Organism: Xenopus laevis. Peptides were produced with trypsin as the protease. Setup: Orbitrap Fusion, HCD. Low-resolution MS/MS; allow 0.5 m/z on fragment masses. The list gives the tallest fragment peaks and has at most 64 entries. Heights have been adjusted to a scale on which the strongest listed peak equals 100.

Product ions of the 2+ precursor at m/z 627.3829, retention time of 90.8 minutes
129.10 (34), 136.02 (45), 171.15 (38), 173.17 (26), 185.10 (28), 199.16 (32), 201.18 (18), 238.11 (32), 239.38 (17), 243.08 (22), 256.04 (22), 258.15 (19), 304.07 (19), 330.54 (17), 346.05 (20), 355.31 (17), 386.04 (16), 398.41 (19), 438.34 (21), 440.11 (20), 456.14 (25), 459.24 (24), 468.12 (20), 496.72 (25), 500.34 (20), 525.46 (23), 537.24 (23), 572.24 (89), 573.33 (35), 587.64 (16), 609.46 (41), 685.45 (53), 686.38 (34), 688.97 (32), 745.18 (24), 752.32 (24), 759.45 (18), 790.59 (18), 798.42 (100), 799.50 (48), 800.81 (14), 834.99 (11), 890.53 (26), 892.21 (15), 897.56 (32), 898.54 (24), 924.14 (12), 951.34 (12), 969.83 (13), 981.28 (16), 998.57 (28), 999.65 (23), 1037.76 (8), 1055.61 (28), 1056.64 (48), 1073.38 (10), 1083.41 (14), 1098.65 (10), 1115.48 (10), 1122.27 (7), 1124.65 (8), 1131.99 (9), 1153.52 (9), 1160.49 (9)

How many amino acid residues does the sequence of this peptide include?
Length: 12 residues.

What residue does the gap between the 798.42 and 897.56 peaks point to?
Observed 99.14, residue mass 99.07, matched to valine (V).

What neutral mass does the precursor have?
1252.751 Da. Working: subtract the proton mass 1.00728 from the m/z, then multiply by 2.

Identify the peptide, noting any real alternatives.
* TPGTVLILLNGR	99%

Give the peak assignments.
171.15 = a2, 199.16 = b2, 238.11 = b3-H2O, 256.04 = b3, 346.05 = y3, 456.14 = b5, 459.24 = y4, 572.24 = y5, 573.33 = y5 M+1, 685.45 = y6, 798.42 = y7, 799.50 = y7 M+1, 890.53 = b9-H2O, 897.56 = y8, 998.57 = y9, 1055.61 = y10

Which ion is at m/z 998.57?
m/z 998.57: y9, the last 9 residues (TVLILLNGR), charge 1+.

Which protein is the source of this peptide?
60S ribosomal protein L6 (rpl6.S, A0A8J0TXA4), residues 150 to 161 (other genes whose proteins hold it: 2).

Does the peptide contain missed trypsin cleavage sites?
No, none.